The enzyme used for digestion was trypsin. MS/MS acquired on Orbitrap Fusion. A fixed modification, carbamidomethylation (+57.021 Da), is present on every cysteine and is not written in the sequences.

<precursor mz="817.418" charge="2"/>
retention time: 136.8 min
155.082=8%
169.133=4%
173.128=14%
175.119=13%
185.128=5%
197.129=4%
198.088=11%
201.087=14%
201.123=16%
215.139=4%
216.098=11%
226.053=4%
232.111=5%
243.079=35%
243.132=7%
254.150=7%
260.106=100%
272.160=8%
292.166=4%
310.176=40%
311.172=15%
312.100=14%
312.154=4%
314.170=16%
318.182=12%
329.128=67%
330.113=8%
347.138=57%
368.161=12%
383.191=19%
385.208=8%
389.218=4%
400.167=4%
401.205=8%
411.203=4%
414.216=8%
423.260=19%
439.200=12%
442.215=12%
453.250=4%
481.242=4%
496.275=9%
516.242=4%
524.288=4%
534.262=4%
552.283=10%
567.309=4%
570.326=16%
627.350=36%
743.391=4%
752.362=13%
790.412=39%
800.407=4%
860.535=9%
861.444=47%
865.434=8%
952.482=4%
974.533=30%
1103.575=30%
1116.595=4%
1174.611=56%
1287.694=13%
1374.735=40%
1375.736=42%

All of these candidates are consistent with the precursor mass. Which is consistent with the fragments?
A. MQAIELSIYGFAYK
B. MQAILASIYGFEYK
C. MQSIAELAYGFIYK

MQSIAELAYGFIYK, option C.

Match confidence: confident
Peak assignments: [(310.176, "y2"), (423.260, "y3"), (570.326, "y4"), (627.350, "y5"), (790.412, "y6"), (861.444, "y7"), (974.533, "y8"), (1103.575, "y9"), (1174.611, "y10"), (1287.694, "y11"), (1374.735, "y12"), (260.106, "b2"), (347.138, "b3"), (292.166, "y2-H2O"), (243.079, "b2-NH3"), (329.128, "b3-H2O"), (330.113, "b3-NH3"), (442.215, "b4-H2O"), (232.111, "a2"), (173.128, "internal-SI-CO"), (185.128, "internal-IA"), (198.088, "internal-QS-H2O"), (201.087, "internal-AE"), (201.123, "internal-SI"), (215.139, "internal-EL-CO"), (216.098, "internal-QS"), (243.132, "internal-EL"), (254.150, "internal-SIA-H2O"), (272.160, "internal-SIA"), (314.170, "internal-IAE"), (318.182, "internal-GFI"), (368.161, "internal-YGF"), (385.208, "internal-AELA"), (401.205, "internal-SIAE"), (439.200, "internal-AYGF"), (481.242, "internal-YGFI"), (1375.736, "y12 M+1")]